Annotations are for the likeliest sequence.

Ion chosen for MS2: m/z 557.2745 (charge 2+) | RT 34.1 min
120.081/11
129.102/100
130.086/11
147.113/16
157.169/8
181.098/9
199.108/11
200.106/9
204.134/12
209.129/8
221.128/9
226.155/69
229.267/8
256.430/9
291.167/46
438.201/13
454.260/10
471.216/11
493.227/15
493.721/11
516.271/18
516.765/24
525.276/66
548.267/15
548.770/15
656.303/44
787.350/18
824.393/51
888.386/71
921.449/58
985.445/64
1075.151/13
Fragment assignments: {"120.08": "imm F", "129.10": "y1-H2O", "130.09": "y1-NH3", "147.11": "y1", "181.10": "internal-PT-H2O", "199.11": "internal-PT", "204.13": "y2", "209.13": "b2-NH3", "226.16": "b2", "291.17": "y3", "438.20": "y4", "493.23": "y9^2", "525.28": "parent-CH4SO^2", "548.27": "parent-H2O^2", "548.77": "parent-H2O^2 isotope", "656.30": "y6", "787.35": "y7", "824.39": "y8-CH4SO", "888.39": "y8", "921.45": "y9-CH4SO", "985.45": "y9"}
Proposed sequence: KPTMAFM(+15.99)SGK
Confidence: 99%
Competing matches: none
Modifications: oxidation on M7
Chemical formula: C48H80N12O14S2
Theoretical neutral mass: 1112.5358 Da
Error: -1.2 ppm
Explained intensity: 85%
Bonds covered: 8 of 9
Protein match: Hydroxysteroid dehydrogenase-like protein 2 (HSDL2, Q6YN16)
Position in protein: 385-394
Neutral mass: 1112.534 Da
Order taken from the database: A5-F6

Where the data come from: The specimen is from Homo sapiens. Fragmentation method: HCD.